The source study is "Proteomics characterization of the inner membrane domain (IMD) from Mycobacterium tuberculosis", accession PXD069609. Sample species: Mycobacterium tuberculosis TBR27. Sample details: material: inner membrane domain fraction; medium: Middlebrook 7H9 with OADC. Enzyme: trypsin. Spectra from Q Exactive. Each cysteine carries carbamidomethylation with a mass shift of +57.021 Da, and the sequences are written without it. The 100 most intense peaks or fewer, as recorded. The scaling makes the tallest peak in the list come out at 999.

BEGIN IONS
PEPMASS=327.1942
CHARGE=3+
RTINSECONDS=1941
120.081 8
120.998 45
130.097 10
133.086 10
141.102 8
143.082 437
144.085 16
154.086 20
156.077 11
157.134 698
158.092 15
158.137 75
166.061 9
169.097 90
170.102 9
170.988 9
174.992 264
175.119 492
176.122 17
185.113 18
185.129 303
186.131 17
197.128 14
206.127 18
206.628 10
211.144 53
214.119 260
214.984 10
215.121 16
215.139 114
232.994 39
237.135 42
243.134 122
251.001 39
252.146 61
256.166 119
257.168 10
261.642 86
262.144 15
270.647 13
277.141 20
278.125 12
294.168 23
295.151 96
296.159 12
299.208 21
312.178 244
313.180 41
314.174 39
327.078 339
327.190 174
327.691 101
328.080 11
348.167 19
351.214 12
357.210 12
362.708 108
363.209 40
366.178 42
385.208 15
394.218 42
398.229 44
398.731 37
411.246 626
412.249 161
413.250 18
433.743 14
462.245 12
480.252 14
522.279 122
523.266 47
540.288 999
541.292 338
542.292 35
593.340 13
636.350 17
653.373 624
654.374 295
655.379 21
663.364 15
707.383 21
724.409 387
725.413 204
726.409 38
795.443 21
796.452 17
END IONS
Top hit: LAAALEVHR
Reliability: near certain
Could also be: none found
Modifications: none
Chemical formula: C43H74N14O12
Theoretical neutral mass: 978.5611 Da
Precursor error: -0.3 ppm
Explained intensity: 86%
Bonds covered: 8 of 8
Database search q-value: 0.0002
Organism: Mycobacterium tuberculosis
Measured neutral mass: 978.561 Da
Order taken from the database: none
Explained peaks: 540.288: y4 | 157.134: a2 | 411.246: y3 | 653.373: y5 | 175.119: y1 | 143.082: int(AA) | 724.409: y6 | 541.292: y4 isotope | 185.129: b2 | 654.374: y5 isotope | 214.119: int(AAA) | 312.178: y2 | 725.413: y6 isotope | 327.190: p+++ | 412.249: y3 isotope | 243.134: int(LE) | 522.279: y4-H2O | 256.166: b3 | 215.139: int(LE-CO) | 362.708: y6++ | 295.151: y2-NH3 | 261.642: y4-H2O++ | 158.137: a2 isotope | 523.266: y4-NH3 | 398.229: y7++ | 237.135: int(VH) | 366.178: int(EVH) | 394.218: y3-NH3 | 313.180: y2 isotope | 363.209: y6++ isotope | 314.174: int(ALE) | 726.409: y6 2nd isotope | 398.731: y7++ isotope | 542.292: y4 2nd isotope | 294.168: y2-H2O | 655.379: y5 2nd isotope | 707.383: y6-NH3 | 795.443: y7 | 348.167: int(EVH-H2O) | 413.250: y3 2nd isotope | 206.127: y3++ | 636.350: y5-NH3 | 176.122: y1 isotope | 796.452: y7 isotope | 186.131: b2 isotope | 144.085: int(AA) isotope | 215.121: int(AAA) isotope | 158.092: y1-NH3 | 385.208: int(AALE) | 262.144: y4-H2O++ isotope | 433.743: y8++ | 270.647: y4++ | 296.159: int(ALE-H2O) | 257.168: b3 isotope | 206.628: y3++ isotope